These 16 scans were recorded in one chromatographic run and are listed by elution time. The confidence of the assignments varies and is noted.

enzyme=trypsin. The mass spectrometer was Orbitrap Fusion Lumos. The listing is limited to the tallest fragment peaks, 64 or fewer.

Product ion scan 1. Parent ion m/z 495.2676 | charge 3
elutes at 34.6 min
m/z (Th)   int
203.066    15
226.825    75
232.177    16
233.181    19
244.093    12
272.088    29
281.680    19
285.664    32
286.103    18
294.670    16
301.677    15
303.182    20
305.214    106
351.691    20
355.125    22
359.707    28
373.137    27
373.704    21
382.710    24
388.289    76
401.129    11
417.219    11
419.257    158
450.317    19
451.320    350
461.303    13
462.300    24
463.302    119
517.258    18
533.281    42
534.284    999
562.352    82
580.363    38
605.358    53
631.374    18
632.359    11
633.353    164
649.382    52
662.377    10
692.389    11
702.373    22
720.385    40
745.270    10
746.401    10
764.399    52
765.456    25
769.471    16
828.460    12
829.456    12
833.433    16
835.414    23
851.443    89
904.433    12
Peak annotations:
y_1: 451.320
y_2: 580.363
y_3: 649.382
y_4++: 382.710
y_5: 851.443
b_1: 419.257
b_2: 534.284
b_3: 633.353
b_4: 720.385
b_5: 835.414
b_6: 904.433
y_2-H2O: 562.352
y_2-H2O++: 281.680
y_3-H2O: 631.374
y_3-NH3: 632.359
y_4-H2O: 746.401
y_4-H2O++: 373.704
y_5-H2O: 833.433
y_5-H2O++: 417.219
b_2-NH3: 517.258
b_4-H2O: 702.373
a_3: 605.358
a_4: 692.389
int. SD: 203.066
int. SDS[Dehydrated]: 272.088
int. SDS[Dehydrated]E: 401.129
whole tag: 305.214
Candidate: [TMTpro]-NDVSDS[Dehydrated]EK[TMTpro]
Conf.: more likely than not
Close rivals: [TMTpro]-NDVSDSE[Dehydrated]K[TMTpro] [less likely]
These differ only in where the modification sits.

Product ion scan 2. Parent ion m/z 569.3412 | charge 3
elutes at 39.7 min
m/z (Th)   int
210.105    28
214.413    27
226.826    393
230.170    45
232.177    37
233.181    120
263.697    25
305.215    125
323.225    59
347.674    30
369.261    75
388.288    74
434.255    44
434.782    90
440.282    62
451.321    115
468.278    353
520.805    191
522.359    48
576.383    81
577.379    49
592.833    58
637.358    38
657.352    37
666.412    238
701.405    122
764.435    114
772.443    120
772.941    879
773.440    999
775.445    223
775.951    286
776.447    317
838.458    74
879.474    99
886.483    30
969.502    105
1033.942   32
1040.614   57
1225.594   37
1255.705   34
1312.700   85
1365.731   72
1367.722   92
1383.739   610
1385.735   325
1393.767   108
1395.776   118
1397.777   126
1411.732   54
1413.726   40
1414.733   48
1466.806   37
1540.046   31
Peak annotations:
y_1: 451.321
y_2: 522.359
y_4: 666.412
y_6: 838.458
y_7: 969.502
b_1++: 369.261
b_2++: 434.782
b_4: 1040.614
b_4++: 520.805
b_6++: 592.833
b_7: 1255.705
whole tag: 305.215
Candidate: [TMTpro]-K[TMTpro]MGN[Deamidated]GSAK[TMTpro]
Conf.: about even

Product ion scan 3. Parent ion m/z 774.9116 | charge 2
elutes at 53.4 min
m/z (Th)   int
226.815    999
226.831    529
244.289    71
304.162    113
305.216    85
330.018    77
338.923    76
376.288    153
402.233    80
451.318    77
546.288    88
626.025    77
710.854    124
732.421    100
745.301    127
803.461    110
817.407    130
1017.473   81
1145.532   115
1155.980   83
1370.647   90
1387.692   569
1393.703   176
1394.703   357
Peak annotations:
y_2: 304.162
y_4: 546.288
y_7: 817.407
y_9: 1017.473
y_10: 1145.532
b_4: 732.421
b_5: 803.461
a_1: 376.288
whole tag: 305.216
Candidate: [TMTpro]-VQAQ[Deamidated]AAELEER
Conf.: highly likely
Close rivals: [TMTpro]-VQ[Deamidated]AQAAELEER [less likely]
These differ only in where the modification sits.
Mass error: -1.9 ppm
Order taken from the database: A3-Q4, A6-E7, L8-E9, E10-R11

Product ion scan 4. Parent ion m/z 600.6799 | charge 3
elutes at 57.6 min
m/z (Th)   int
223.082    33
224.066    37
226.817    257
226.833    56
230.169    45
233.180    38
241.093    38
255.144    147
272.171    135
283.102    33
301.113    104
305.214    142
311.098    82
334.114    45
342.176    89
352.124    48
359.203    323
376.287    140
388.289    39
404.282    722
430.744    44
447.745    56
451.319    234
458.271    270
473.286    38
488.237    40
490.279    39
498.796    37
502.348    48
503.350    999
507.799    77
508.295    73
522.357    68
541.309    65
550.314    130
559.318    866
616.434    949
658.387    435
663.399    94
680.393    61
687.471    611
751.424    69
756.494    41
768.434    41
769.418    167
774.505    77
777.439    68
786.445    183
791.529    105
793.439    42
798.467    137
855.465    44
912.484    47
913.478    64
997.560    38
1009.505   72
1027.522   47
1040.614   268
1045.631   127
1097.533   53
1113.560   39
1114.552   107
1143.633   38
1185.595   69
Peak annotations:
y_2: 272.171
y_3: 359.203
y_4: 458.271
y_5: 559.318
y_6: 658.387
y_7: 786.445
y_8: 855.465
y_9: 912.484
y_11: 1113.560
b_1: 404.282
b_2: 503.350
b_3: 616.434
b_4: 687.471
b_5: 774.505
y_2-NH3: 255.144
y_3-NH3: 342.176
y_5-H2O: 541.309
y_7-H2O: 768.434
y_7-NH3: 769.418
y_9-H2O++: 447.745
y_10-NH3: 1009.505
b_5-H2O: 756.494
b_8-NH3: 997.560
a_1: 376.287
int. NGS[Dehydrated]-H2O: 223.082
int. NGS[Dehydrated]: 241.093
whole tag: 305.214
Candidate: [TMTpro]-VVLASNGS[Dehydrated]QVTVSPR
Conf.: highly likely
Mass error: -2.6 ppm
Order taken from the database: P14-R15

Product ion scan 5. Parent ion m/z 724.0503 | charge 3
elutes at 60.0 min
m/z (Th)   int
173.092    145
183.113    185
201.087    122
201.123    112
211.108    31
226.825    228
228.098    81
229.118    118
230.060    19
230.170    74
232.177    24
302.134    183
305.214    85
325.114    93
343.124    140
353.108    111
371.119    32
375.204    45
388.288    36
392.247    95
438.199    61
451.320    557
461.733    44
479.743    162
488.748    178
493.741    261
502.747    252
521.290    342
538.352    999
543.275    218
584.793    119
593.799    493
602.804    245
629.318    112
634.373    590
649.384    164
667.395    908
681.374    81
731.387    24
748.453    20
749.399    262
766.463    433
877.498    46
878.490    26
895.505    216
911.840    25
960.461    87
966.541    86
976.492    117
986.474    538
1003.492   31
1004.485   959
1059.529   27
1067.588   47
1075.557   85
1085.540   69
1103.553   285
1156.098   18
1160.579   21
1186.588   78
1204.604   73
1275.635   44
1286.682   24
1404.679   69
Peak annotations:
y_1: 451.320
y_2: 538.352
y_3: 667.395
y_4: 766.463
y_5: 895.505
y_6: 966.541
y_7: 1067.588
b_1: 392.247
b_2: 521.290
b_3: 634.373
b_4: 749.399
b_7: 1004.485
b_8: 1103.553
b_9: 1204.604
b_10: 1275.635
b_11: 1404.679
y_3-H2O: 649.384
y_4-H2O: 748.453
y_5-H2O: 877.498
b_4-H2O: 731.387
b_7-H2O: 986.474
b_8-H2O: 1085.540
b_9-H2O: 1186.588
a_7: 976.492
a_8: 1075.557
int. TA: 173.092
int. TV-H2O: 183.113
int. AE: 201.087
int. TV: 201.123
int. LD: 229.118
int. TAE: 302.134
int. DN[Ammonia-loss]GT: 371.119
whole tag: 305.214
Candidate: [TMTpro]-SELDN[Ammonia-loss]GTVTAEVESK[TMTpro]
Conf.: more likely than not

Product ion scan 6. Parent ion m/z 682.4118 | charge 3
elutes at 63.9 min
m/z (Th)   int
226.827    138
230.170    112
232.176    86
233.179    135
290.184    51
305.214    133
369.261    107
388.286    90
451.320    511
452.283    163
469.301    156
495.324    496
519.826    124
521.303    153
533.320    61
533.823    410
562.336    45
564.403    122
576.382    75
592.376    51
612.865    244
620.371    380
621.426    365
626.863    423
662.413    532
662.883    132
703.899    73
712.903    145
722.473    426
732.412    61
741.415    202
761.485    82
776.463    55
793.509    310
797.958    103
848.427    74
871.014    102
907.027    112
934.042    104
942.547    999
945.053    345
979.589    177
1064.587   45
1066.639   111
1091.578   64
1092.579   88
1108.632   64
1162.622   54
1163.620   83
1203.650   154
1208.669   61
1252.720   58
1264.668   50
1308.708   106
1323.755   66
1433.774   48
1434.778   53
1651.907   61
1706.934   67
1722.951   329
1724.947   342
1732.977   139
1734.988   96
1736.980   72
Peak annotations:
y_1: 451.320
y_2: 564.403
y_3: 621.426
y_4: 722.473
y_5: 793.509
y_6: 979.589
y_7: 1108.632
y_9: 1308.708
b_1++: 369.261
b_3++: 469.301
b_4: 1066.639
b_4++: 533.823
b_5: 1252.720
b_5++: 626.863
b_6: 1323.755
b_7++: 712.903
b_8++: 741.415
b_9++: 797.958
b_7-H2O++: 703.899
b_8-H2O++: 732.412
whole tag: 305.214
Candidate: [TMTpro]-K[TMTpro]AEQ[Deamidated]WATGLK[TMTpro]
Conf.: almost certain
Mass error: -0.1 ppm
Order taken from the database: A2-E3

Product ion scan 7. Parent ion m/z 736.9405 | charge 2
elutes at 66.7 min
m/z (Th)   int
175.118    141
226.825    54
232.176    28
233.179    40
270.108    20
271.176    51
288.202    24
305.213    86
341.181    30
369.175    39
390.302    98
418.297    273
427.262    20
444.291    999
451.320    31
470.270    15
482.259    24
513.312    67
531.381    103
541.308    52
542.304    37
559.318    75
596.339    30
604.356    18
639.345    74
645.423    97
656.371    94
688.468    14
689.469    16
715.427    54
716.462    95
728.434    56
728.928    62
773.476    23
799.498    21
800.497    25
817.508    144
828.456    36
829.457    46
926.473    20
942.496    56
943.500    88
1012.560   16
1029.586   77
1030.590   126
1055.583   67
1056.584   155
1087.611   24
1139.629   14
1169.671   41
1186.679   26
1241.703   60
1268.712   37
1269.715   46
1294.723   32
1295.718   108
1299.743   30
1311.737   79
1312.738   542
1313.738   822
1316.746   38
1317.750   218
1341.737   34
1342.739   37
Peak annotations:
y_1: 175.118
y_2: 288.202
y_4: 444.291
y_5: 559.318
y_6: 656.371
y_8: 828.456
y_9: 942.496
y_10: 1055.583
b_1: 418.297
b_2: 531.381
b_3: 645.423
b_4: 716.462
b_5: 817.508
b_7: 1029.586
y_2-NH3: 271.176
y_4-NH3: 427.262
y_6-NH3: 639.345
b_5-H2O: 799.498
b_7-NH3: 1012.560
a_1: 390.302
a_4: 688.468
int. PN[Deamidated]G: 270.108
int. PN[Deamidated]GV: 369.175
int. PN[Deamidated]GVI: 482.259
whole tag: 305.213
Candidate: [TMTpro]-LLNATPN[Deamidated]GVIR
Conf.: almost certain
Mass error: -1.3 ppm
Order taken from the database: G8-V9

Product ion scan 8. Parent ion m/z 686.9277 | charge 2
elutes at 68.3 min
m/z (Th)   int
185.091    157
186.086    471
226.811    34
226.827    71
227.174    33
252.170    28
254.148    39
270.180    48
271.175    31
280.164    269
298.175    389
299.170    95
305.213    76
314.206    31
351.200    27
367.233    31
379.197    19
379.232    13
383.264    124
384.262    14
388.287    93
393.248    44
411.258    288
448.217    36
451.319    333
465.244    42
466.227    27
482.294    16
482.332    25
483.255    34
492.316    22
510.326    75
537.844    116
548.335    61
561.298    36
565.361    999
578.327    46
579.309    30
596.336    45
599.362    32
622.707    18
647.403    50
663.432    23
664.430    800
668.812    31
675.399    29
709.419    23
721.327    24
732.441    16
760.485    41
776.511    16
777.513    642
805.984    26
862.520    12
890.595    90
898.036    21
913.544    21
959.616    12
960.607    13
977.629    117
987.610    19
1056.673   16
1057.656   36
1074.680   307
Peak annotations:
y_1: 451.319
y_2: 565.361
y_3: 664.430
y_4: 777.513
y_5: 890.595
y_6: 977.629
y_7: 1074.680
y_7++: 537.844
b_2: 186.086
b_3: 299.170
b_5: 483.255
b_6: 596.336
b_7: 709.419
y_2-NH3: 548.335
y_3-NH3: 647.403
y_4-NH3: 760.485
y_6-H2O: 959.616
y_6-NH3: 960.607
y_7-H2O: 1056.673
y_7-NH3: 1057.656
b_4-NH3: 379.197
b_5-H2O: 465.244
b_5-NH3: 466.227
b_6-H2O: 578.327
b_6-NH3: 579.309
a_3: 271.175
int. PS: 185.091
int. IL: 227.174
int. IPS-H2O: 280.164
int. IPS: 298.175
int. SIL: 314.206
int. IPSI: 411.258
int. PSILV: 510.326
whole tag: 305.213
Candidate: ANIPSILVNK[TMTpro]
Conf.: highly likely
Close rivals: ANIPSIIVNK[TMTpro] [less likely]
The sequence fits with Ile and with Leu.
Mass error: -0.1 ppm
Order taken from the database: A1-N2

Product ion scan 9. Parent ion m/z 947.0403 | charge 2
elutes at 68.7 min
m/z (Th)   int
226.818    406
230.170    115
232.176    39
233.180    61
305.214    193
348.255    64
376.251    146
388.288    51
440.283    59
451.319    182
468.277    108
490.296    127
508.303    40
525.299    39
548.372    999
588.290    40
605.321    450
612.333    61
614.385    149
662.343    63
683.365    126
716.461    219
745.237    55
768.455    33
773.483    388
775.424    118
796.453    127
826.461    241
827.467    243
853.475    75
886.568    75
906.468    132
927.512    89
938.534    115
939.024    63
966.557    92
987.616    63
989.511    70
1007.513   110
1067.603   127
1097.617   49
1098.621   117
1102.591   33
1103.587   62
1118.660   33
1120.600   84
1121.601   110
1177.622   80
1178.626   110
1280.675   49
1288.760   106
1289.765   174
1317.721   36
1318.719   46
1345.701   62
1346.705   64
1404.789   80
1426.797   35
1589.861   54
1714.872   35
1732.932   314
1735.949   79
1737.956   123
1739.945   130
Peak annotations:
y_1: 451.319
y_2: 548.372
y_4: 716.461
y_5: 773.483
y_6: 886.568
y_7: 987.616
y_8: 1118.660
y_10: 1288.760
b_1: 376.251
b_2: 490.296
b_3: 605.321
b_4: 662.343
b_5: 775.424
b_6: 906.468
b_7: 1007.513
b_8: 1120.600
b_9: 1177.622
b_11: 1345.701
b_3-NH3: 588.290
b_7-H2O: 989.511
b_8-H2O: 1102.591
a_1: 348.255
a_11: 1317.721
prec-NH3++: 938.534
whole tag: 305.214
b_8 iso1: 1121.601
b_9 iso1: 1178.626
a_11 iso1: 1318.719
b_11 iso1: 1346.705
Candidate: [TMTpro]-ANN[Deamidated]GLMTLGPAPK[TMTpro]
Conf.: almost certain
Mass error: -1.4 ppm
Order taken from the database: P10-A11

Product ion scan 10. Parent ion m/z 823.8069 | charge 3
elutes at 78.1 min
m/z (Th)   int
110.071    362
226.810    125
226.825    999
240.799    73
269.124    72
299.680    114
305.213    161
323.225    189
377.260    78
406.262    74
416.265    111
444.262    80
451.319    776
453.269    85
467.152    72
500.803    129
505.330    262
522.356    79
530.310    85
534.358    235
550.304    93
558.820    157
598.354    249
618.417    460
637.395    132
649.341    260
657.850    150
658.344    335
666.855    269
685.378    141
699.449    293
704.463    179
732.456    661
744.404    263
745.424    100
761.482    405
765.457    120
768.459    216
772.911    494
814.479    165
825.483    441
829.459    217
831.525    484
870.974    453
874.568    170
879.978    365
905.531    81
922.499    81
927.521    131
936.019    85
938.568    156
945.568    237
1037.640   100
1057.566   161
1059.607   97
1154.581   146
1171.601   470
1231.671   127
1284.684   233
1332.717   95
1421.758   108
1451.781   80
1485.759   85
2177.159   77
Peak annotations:
y_1: 451.319
y_2: 598.354
y_2++: 299.680
y_4: 768.459
y_5: 825.483
y_6: 938.568
y_7: 1037.640
b_1: 406.262
b_2: 505.330
b_3: 618.417
b_4: 732.456
b_5: 831.525
b_6: 945.568
b_7: 1059.607
b_9: 1231.671
b_10: 1332.717
y_2-CH4SO: 534.358
y_5-CH4SO: 761.482
y_6-CH4SO: 874.568
a_4: 704.463
whole tag: 305.213
Candidate: [TMTpro]-TVINVNNGDTVVLGGLM[Oxidation]K[TMTpro] selected as M+1
Conf.: almost certain
Order taken from the database: G8-D9, G15-L16

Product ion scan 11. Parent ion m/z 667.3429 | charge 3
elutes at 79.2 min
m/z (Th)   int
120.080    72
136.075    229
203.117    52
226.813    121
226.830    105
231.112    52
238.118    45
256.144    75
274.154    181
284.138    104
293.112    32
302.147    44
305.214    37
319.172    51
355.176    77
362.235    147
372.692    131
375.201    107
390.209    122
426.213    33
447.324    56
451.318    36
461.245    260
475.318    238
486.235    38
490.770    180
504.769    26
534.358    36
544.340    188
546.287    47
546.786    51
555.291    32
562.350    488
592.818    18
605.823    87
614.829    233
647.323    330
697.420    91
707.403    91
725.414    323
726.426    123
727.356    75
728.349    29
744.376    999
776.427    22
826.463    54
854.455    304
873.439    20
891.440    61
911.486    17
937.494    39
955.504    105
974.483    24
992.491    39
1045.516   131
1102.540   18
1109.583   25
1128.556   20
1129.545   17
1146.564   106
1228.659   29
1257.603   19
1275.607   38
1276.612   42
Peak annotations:
y_3: 319.172
y_4: 390.209
y_5: 461.245
y_6: 647.323
y_7: 744.376
y_7++: 372.692
y_8: 891.440
y_9: 974.483
y_10: 1045.516
y_11: 1146.564
y_12: 1275.607
b_1: 362.235
b_2: 475.318
b_3: 562.350
b_4: 725.414
b_5: 854.455
b_6: 955.504
b_8: 1109.583
y_3-NH3: 302.147
y_7-NH3: 727.356
y_8-H2O: 873.439
y_11-H2O: 1128.556
y_11-NH3: 1129.545
y_12-H2O: 1257.603
b_3-H2O: 544.340
b_4-H2O: 707.403
b_6-H2O: 937.494
a_2: 447.324
a_3: 534.358
a_4: 697.420
a_5: 826.463
int. T[Dehydrated]F-CO: 203.117
int. T[Dehydrated]F: 231.112
int. PW-CO: 256.144
int. PW: 284.138
int. YE: 293.112
int. PWA: 355.176
int. PWAA: 426.213
immonium F: 120.080
immonium Y: 136.075
whole tag: 305.214
y_12 iso1: 1276.612
Candidate: [TMTpro]-GISYETAT[Dehydrated]FPWAASGR
Conf.: about even
Close rivals: [TMTpro]-GISYET[Dehydrated]ATFPWAASGR [less likely]
These differ only in where the modification sits.

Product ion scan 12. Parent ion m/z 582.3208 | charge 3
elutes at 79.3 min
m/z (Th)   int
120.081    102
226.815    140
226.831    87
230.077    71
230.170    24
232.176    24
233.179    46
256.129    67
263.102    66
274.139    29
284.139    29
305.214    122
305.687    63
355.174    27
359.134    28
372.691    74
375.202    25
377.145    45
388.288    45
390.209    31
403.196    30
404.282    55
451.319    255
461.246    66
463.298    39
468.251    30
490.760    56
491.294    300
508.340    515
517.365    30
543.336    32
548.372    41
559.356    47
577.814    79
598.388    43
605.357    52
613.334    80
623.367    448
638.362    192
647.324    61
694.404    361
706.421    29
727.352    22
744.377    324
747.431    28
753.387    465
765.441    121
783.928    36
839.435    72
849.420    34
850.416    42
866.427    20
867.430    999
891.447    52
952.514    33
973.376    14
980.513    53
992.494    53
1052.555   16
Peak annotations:
y_1: 451.319
y_2: 508.340
y_3: 623.367
y_4: 694.404
y_5: 765.441
b_1: 491.294
b_2: 638.362
b_3: 753.387
b_4: 867.430
b_5: 980.513
y_3-H2O: 605.357
b_4-H2O: 849.420
a_1: 463.298
a_4: 839.435
a_5: 952.514
int. DN: 230.077
int. FD: 263.102
int. FDN: 377.145
immonium F: 120.081
whole tag: 305.214
Candidate: [TMTpro]-WFDNLAAN[Deamidated]GK[TMTpro]
Conf.: almost certain
Mass error: -2.0 ppm
Order taken from the database: none

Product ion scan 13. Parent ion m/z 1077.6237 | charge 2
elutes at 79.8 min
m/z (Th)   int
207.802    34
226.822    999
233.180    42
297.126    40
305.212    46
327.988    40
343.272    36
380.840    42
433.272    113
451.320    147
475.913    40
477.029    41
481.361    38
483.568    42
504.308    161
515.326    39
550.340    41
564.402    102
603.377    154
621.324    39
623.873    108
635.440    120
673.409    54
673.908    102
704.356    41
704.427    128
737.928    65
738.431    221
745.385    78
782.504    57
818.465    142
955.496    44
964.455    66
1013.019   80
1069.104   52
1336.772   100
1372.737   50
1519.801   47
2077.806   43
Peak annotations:
y_1: 451.320
y_2: 564.402
y_3: 635.440
y_4: 782.504
y_9: 1336.772
b_1: 433.272
b_2: 504.308
b_3: 603.377
b_4: 704.427
b_5: 818.465
b_10: 1372.737
b_11: 1519.801
prec-NH3++: 1069.104
whole tag: 305.212
Candidate: [TMTpro]-QAVTNPQ[Deamidated]NTLFAIK[TMTpro]
Conf.: about even
Close rivals: [TMTpro]-QAVTNPQN[Deamidated]TLFAIK[TMTpro] [about even]
These differ only in where the modification sits.

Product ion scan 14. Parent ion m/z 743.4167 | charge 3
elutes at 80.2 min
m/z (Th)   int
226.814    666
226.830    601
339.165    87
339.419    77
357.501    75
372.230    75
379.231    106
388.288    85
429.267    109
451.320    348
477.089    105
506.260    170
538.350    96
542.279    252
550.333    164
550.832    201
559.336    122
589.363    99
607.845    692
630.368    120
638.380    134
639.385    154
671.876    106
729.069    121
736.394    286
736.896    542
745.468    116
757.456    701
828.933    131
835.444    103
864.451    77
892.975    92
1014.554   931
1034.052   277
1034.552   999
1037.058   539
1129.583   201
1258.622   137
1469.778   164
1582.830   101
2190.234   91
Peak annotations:
y_7: 757.456
y_7++: 379.231
y_10: 1014.554
y_11: 1129.583
y_12: 1258.622
b_4++: 429.267
b_6++: 550.333
b_7++: 607.845
b_9++: 671.876
b_10++: 736.394
b_2-NH3: 630.368
b_3-NH3++: 372.230
b_6++ iso1: 550.832
Candidate: [TMTpro]-WRLPIEN[Deamidated]GAEPSATLIR
Conf.: highly likely
Mass error: -0.1 ppm
Order taken from the database: W1-P4, G8-A9, P11-R17

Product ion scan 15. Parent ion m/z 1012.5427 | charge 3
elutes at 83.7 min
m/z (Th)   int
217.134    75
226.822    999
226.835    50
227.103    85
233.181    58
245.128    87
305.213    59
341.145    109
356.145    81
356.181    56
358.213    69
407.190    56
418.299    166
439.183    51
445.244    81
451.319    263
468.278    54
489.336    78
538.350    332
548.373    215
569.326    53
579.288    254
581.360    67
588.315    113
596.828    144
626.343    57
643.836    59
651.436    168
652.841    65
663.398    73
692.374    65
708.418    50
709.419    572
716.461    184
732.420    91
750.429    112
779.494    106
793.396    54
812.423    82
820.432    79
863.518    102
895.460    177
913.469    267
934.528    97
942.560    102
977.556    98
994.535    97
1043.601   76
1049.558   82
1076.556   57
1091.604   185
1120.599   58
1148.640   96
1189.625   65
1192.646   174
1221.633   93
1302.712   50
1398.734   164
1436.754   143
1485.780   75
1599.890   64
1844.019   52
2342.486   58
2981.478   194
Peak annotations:
y_1: 451.319
y_2: 538.350
y_3: 651.436
y_4: 779.494
y_5: 942.560
y_6: 1043.601
y_9: 1398.734
y_10: 1485.780
b_1: 418.299
b_2: 489.336
b_4: 663.398
b_5: 750.429
b_6: 863.518
b_7: 977.556
b_8: 1091.604
b_9: 1192.646
b_11: 1436.754
y_13-NH3++: 913.469
y_19-NH3++: 1221.633
b_5-H2O: 732.420
a_3: 548.373
int. PEE: 356.145
int. PFL: 358.213
int. PFLS: 445.244
whole tag: 305.213
Candidate: [TMTpro]-LASSSLNNTPFLSPEETYQLSK[TMTpro] selected as M+1
Conf.: almost certain
Order taken from the database: P10-F11, P14-E16

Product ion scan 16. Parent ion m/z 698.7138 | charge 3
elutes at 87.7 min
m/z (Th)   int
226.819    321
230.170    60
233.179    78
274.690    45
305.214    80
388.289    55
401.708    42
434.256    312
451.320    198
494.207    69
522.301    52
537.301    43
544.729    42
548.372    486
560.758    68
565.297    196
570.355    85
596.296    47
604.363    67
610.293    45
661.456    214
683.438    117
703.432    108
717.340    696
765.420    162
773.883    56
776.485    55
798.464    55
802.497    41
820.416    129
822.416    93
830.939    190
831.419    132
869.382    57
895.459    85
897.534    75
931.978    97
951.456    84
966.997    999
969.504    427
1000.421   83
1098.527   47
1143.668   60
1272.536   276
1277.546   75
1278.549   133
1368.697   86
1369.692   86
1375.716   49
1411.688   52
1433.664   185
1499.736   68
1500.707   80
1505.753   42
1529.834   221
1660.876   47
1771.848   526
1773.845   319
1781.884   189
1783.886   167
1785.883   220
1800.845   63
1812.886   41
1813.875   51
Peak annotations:
y_1: 451.320
y_2: 548.372
y_2++: 274.690
y_3: 661.456
y_4: 798.464
y_5: 897.534
y_7: 1143.668
y_11: 1529.834
y_11++: 765.420
y_12: 1660.876
y_12++: 830.939
b_1: 434.256
b_2: 565.297
b_5: 820.416
b_6: 951.456
b_7: 1098.527
b_10: 1433.664
a_2: 537.301
whole tag: 305.214
Candidate: [TMTpro]-EMPSAMFVVDLPK[TMTpro] and a sodium ion in place of a proton (+21.982 Da), position not fixed by the fragments
Conf.: highly likely